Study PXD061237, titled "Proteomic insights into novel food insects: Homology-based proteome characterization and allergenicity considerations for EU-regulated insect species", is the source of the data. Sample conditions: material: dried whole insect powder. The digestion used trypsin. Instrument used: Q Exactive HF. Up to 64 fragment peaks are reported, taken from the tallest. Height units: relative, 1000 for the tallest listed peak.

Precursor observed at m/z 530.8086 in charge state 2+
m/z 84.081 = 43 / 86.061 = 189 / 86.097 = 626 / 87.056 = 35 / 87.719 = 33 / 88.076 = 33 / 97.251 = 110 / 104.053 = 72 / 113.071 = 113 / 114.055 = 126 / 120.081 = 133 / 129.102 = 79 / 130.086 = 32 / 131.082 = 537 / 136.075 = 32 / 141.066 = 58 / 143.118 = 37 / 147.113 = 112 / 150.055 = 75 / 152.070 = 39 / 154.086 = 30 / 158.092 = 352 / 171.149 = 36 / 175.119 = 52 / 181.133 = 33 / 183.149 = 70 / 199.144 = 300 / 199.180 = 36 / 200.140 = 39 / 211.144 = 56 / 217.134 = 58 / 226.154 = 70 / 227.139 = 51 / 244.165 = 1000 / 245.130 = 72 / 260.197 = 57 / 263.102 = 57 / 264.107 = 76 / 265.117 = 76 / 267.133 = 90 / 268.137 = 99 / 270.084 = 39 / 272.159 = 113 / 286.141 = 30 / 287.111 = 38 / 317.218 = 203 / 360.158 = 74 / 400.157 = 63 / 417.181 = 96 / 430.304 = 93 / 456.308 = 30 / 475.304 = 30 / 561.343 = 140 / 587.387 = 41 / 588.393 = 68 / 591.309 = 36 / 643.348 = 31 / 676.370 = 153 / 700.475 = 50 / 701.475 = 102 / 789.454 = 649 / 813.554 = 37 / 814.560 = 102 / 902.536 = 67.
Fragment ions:
147.11,y(1) +K
260.20,y(2) +I
317.22,y(3) +G
430.30,y(4) +L
561.34,y(5) +M
676.37,y(6) +D
789.45,y(7) +L
902.54,y(8) +I
272.16,b(2) +[Carbamidomethyl]-TI
129.10,y(1)-18
130.09,y(1)-17
131.08,a(1)
244.17,a(2)
245.13,int(ML)
360.16,int(LDM)
417.18,int(DMLG)
84.08,Imm-K-17
86.10,Imm-L/I
104.05,Imm-M
Suggested sequence: [Carbamidomethyl]-TILDMLGIK
Certainty: toss-up, 50%
Alternative assignments: [Carbamidomethyl]-TILDMLGLK [long shot, 35%]
The I/L forms fit the peaks equally well.
Observed mass: 1059.603 Da